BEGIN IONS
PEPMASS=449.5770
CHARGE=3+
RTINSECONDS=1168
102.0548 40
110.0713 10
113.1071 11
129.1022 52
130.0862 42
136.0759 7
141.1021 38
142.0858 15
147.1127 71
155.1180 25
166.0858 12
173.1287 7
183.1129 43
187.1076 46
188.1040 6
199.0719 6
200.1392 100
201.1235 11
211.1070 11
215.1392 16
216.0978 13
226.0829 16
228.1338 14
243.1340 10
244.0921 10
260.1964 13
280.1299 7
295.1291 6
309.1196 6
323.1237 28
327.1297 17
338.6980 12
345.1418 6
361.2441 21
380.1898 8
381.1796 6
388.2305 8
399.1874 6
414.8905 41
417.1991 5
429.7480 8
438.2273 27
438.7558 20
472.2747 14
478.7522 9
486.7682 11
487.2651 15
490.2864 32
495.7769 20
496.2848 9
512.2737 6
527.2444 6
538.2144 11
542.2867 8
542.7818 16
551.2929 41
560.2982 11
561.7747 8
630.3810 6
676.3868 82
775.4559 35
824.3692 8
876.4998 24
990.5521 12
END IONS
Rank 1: NLENTVK(cm)ETIK, 0.75 or anything else, 0.25
Labelled peaks:
102.0548: imm E
129.1022: y1-18
130.0862: y1-17
147.1127: y1
173.1287: int TV-28
183.1129: int TV-18
188.1040: int NT-28
200.1392: a2
201.1235: int TV
211.1070: b2-17
215.1392: int TI
216.0978: int NT
226.0829: int EN-18
228.1338: b2
243.1340: int LE
244.0921: int EN
260.1964: y2
327.1297: int ENT-18
338.6980: y5^2
345.1418: int ENT
361.2441: y3
388.2305: y6^2
399.1874: int K(cm)ET-18
417.1991: int K(cm)ET
429.7480: y7-18^2
438.7558: y7^2
472.2747: y4-18
486.7682: y8-18^2
487.2651: y8-17^2
490.2864: y4
495.7769: y8^2
551.2929: y9-18^2
560.2982: y9^2
676.3868: y5
775.4559: y6
876.4998: y7
990.5521: y8

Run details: The digest was prepared with trypsin. What were the spectra measured on? Orbitrap Exploris 480.